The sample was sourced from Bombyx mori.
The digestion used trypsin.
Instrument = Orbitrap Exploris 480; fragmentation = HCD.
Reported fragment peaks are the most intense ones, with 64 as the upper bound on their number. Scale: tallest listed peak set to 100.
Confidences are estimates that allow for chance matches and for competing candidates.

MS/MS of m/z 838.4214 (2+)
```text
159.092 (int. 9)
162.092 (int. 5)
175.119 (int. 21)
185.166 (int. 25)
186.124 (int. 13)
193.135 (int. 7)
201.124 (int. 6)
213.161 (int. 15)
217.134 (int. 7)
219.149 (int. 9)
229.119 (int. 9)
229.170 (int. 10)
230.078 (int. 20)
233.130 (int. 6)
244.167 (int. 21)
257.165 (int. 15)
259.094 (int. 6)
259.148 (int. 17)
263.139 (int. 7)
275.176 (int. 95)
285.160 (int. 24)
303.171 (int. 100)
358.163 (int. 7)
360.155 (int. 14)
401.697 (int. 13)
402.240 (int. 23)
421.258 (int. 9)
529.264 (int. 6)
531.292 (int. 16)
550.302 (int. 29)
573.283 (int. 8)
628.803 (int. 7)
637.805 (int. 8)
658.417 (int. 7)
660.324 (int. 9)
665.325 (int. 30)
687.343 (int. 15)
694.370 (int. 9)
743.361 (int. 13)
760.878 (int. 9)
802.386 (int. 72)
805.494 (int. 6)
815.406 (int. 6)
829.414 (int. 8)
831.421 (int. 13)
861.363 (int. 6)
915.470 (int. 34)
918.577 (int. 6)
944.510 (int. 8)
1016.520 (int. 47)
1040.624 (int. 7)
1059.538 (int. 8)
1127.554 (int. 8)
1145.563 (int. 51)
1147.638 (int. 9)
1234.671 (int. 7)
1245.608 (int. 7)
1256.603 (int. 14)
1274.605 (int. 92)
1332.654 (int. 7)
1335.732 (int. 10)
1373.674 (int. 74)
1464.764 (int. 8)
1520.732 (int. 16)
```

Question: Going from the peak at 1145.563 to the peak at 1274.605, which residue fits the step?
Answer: The gap comes to 129.042. The residue that fits is glutamate (E), residue mass 129.043.

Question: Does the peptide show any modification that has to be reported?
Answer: Yes. To report: acetylation on the N-terminus.

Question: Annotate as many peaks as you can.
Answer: y1 175.12, y3 421.26, y4 550.30, y5 665.33, y6 802.39, y6 2+ 401.70, y7 915.47, y8 1016.52, y9 1145.56, y9 2+ 573.28, y10 1274.61, y10 2+ 637.81, y11 1373.67, y11 2+ 687.34, y12 1520.73, y12 2+ 760.88, b2 303.17, b3 402.24, b5 660.32, y2-NH3 257.17, y9-H2O 1127.55, y10-H2O 1256.60, y10-H2O 2+ 628.80, b2-H2O 285.16, b6-H2O 743.36, a2 275.18, parent-H2O 2+ 829.41, internal-VE-CO 201.12, internal-VE 229.12, internal-EE 259.09, internal-VEE 358.16

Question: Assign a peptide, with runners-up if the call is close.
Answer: [Acetyl]-LFVEETIHDEFVR [85%]

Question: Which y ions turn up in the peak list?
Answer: y1, y3, y4, y5, y6, y7, y8, y9, y10, y11 and y12.

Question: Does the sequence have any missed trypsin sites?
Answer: Missed cleavages: none.